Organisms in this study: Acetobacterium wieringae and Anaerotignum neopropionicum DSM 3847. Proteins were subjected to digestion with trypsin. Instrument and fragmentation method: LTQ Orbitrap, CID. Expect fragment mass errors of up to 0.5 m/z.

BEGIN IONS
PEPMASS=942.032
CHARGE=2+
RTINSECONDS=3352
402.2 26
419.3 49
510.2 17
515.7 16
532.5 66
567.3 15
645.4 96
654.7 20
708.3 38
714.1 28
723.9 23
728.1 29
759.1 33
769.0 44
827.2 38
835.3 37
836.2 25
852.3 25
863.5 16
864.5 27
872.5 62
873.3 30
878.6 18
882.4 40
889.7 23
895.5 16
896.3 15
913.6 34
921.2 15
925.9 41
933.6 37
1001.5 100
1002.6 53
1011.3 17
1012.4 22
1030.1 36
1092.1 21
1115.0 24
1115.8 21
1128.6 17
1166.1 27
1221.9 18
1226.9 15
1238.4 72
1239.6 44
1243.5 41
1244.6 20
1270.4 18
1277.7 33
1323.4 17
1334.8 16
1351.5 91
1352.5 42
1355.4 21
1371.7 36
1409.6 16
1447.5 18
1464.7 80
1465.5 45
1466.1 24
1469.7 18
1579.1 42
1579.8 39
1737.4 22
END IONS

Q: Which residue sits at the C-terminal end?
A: It is lysine (K).

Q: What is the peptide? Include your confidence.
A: VIALDQEIENIILNSAK, near certain

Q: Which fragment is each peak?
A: y4-NH3 (402.2), y4 (419.3), y5 (532.5), y6 (645.4), b8-H2O (864.5), y8 (872.5), b8 (882.4), y9 (1001.5), y9 isotope (1002.6), b9 (1011.3), b11 (1238.4), b11 isotope (1239.6), y11 (1243.5), y11 isotope (1244.6), b12 (1351.5), b12 isotope (1352.5), y12 (1371.7), b13 (1464.7), b13 isotope (1465.5), y13-NH3 (1469.7), b14 (1579.1)